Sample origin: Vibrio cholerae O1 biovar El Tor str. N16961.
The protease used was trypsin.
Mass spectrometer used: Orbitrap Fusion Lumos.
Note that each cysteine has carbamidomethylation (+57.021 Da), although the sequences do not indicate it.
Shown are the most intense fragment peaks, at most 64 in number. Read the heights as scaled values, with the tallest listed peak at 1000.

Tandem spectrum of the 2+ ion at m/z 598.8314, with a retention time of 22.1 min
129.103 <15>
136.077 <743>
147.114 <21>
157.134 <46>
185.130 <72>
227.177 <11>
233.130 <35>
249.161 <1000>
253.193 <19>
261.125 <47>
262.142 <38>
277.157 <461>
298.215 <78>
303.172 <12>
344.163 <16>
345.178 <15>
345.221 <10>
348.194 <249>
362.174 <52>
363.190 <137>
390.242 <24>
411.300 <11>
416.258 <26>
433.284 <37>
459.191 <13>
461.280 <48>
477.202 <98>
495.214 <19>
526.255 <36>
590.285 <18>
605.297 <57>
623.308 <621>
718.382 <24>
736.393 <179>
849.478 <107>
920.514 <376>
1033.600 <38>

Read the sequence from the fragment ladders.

For the precursor at m/z 598.8314 in charge state 2+, the neutral mass is 1195.648 Da.

Here is the y series, read from the C-terminus and starting from water plus a proton (19.018):
y1 147.114: +128.096 = K
y2 262.142: +115.028 = D
y3 363.190: +101.048 = T
y4 526.255: +163.065 = Y
y5 623.308: +97.053 = P
y6 736.393: +113.085 = L/I
y7 849.478: +113.085 = L/I
y8 920.514: +71.036 = A
y9 1033.600: +113.086 = L/I
Step from the last y ion to MH+: 163.06 = Y

b ladder from the N-terminus, baseline proton = 1.007:
b2 277.157: +276.150 = perhaps L/I + Y (order unknown)
b3 348.194: +71.037 = A
b4 461.280: +113.086 = L/I

The peptide assignment is YLALLPYTDK, for which the calculated mass is 1195.649 Da. Telling L from I takes more than these masses.

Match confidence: 99%
Interpreted peaks:
- a2, 249.161
- immonium Y, 136.077
- y5, 623.308
- b2, 277.157
- y8, 920.514
- b3, 348.194
- y6, 736.393
- y3, 363.190
- y7, 849.478
- int PYTD, 477.202
- int LAL, 298.215
- int LA, 185.130
- y5-H2O, 605.297
- int PYT, 362.174
- b4, 461.280
- int PY, 261.125
- int LA-CO, 157.134
- y9, 1033.600
- y2, 262.142
- a4, 433.284
- y4, 526.255
- int PY-CO, 233.130
- y6-H2O, 718.382
- y1, 147.114
- int PYT-H2O, 344.163
- y3-H2O, 345.178
- y1-H2O, 129.103
- int LALL, 411.300
- int LL, 227.177